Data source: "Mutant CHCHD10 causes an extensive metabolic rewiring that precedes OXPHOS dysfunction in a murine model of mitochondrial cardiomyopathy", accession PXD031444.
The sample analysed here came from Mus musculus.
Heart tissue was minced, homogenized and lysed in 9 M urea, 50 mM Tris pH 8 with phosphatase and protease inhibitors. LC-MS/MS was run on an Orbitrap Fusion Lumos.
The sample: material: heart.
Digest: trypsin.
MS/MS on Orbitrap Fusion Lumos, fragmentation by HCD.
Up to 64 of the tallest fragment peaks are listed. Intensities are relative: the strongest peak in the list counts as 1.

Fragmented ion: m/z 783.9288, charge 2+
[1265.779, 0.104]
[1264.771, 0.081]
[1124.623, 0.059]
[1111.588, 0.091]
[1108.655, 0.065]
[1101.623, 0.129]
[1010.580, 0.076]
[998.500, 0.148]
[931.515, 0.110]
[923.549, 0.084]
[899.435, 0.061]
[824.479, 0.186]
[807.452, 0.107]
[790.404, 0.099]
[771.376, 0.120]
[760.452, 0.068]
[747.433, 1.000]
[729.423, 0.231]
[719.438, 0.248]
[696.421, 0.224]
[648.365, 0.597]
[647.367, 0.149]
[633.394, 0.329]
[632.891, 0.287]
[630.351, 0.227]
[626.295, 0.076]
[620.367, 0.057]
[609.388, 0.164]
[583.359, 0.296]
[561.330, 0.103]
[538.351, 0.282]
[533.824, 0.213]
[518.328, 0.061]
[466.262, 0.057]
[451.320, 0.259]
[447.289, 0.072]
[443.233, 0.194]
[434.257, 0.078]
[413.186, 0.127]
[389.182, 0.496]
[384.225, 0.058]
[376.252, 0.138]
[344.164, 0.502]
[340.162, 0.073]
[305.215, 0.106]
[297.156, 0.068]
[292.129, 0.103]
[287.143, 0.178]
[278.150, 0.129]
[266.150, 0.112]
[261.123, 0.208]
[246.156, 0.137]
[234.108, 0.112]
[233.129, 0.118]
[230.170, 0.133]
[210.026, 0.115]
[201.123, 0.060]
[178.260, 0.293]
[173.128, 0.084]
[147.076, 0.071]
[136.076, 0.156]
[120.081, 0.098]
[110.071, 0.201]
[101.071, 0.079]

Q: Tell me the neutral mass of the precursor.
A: The neutral mass is 1565.843 Da, from (m/z − 1.00728) × 2.

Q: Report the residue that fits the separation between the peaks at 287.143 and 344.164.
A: gap=57.021; residue=glycine (G); residue mass=57.021

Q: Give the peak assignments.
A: b3 344.164 | y2 538.351 | y1 451.320 | y4 696.421 | b4 443.233 | y5 824.479 | b2 287.143 | y3 609.388 | y5-NH3 807.452 | cleaved tag 305.215 | y6 923.549 | immonium Q 101.071 | y7 1010.580 | b6-H2O 626.295 | y8 1124.623 | internal IGVN 384.225

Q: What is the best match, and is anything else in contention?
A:
1) [+42.0106]-MIGVNSVQSASK[+304.2071] [99%]

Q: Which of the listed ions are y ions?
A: y1, y2, y3, y4, y5, y6, y7 and y8.

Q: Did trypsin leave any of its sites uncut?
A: No site was missed.

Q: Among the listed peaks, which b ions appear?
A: b2, b3 and b4.

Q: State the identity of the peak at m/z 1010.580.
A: Assignment for m/z 1010.580: y7, i.e. the last 7 residues (SVQSASK), charge 1+.